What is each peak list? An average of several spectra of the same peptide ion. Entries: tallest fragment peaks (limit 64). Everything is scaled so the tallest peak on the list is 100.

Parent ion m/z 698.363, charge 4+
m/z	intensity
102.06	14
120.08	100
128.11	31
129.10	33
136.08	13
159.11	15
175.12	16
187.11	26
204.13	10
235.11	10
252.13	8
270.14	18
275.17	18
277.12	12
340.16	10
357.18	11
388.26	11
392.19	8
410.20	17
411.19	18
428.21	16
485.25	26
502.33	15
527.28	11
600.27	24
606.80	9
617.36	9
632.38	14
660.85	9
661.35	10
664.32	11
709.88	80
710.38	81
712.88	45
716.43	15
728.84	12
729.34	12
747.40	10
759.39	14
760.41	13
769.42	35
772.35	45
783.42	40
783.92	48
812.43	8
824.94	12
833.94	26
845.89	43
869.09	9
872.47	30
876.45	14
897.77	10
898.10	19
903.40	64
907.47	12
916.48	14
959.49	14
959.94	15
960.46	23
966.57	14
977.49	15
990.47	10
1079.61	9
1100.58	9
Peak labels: 175.12: y1 +R, 502.33: y4 +LLT, 617.36: y5 +D, 716.43: y6 +V, 966.57: y8 +HI, 712.88: y12²⁺, 769.42: y13²⁺ +L, 833.94: y14²⁺ +E, 907.47: y15²⁺ +F, 632.38: b5, 747.40: b6 +D, 876.45: b7 +E, 977.49: b8 +T, 660.85: y11-NH3²⁺, 760.41: y13-H2O²⁺, 824.94: y14-H2O²⁺, 959.49: b8-H2O, 102.06: imm. E, 120.08: imm. F, 136.08: imm. Y, 661.35: y11-NH3²⁺ M+1
Possible sequences:
* KLNYIDETFELSQNEHIVDLLTR - near certain
Mods: none
Chemical formula: C124H196N32O41
Theoretical neutral mass: 2789.4236 Da
Intensity explained: 31%
Bond coverage: 12 of 22
Residues the ladder does not order: K1-I5, S12-E15, H16-I17, L20-T22

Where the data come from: The sample derives from Escherichia coli. Fragmentation mode: HCD.